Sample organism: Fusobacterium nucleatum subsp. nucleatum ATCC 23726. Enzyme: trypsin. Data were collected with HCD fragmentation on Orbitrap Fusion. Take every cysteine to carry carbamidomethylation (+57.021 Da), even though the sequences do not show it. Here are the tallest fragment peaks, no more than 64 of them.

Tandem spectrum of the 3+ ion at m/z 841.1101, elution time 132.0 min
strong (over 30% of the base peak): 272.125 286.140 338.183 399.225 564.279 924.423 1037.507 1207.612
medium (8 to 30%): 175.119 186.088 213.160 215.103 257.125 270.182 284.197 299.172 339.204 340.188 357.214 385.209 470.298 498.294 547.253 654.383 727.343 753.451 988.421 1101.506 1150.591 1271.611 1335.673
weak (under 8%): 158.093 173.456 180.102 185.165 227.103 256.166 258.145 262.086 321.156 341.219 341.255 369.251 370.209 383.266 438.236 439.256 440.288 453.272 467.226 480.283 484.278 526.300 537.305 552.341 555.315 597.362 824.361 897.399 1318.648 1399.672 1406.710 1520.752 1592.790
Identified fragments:
mz,ion
175.119,y1 +R
338.183,y2 +Y
467.226,y3 +E
564.279,y4 +P
727.343,y5 +Y
988.421,y7 +M(+15.99)N
1101.506,y8 +L
1271.611,y10 +GL
1399.672,y11 +Q
215.103,b2 +VD
272.125,b3 +G
385.209,b4 +L
498.294,b5 +L
597.362,b6 +V
654.383,b7 +G
753.451,b8 +V
158.093,y1-17
321.156,y2-17
547.253,y4-17
824.361,y6-17
924.423,y7-64
1037.507,y8-64
1150.591,y9-64
1207.612,y10-64
1335.673,y11-64
1406.710,y12-64
1520.752,y13-64
480.283,b5-18
357.214,a4
470.298,a5
185.165,LV-28 internal
186.088,AN internal
213.160,LV internal
227.103,PE internal
256.166,VGV internal
257.125,ANA internal
262.086,M(+15.99)N internal
270.182,LVG internal
284.197,GLL internal
286.140,DGL internal
299.172,IAN internal
341.219,GVIA internal
369.251,LVGV internal
370.209,IANA internal
383.266,GLLV internal
399.225,DGLL internal
Assignment: VDGLLVGVIANAQGLLM(+15.99)NYPEYR
Confidence: 99%
Could also be: nothing close
Modifications: oxidation on M17; Monoisotopic mass: 2520.3046 Da; Precursor mass error: +1.5 ppm; Intensity explained: 87%; Backbone bonds with an ion: 16 of 22; Protein: Glutaconyl-CoA decarboxylase subunit alpha (gcdA, D5RC23); Residues: 352-374; Species: Fusobacterium nucleatum; Precursor neutral mass: 2520.308 Da; Order not shown by the fragments: V1-D2, I9-A12, G14-L15, M17-N18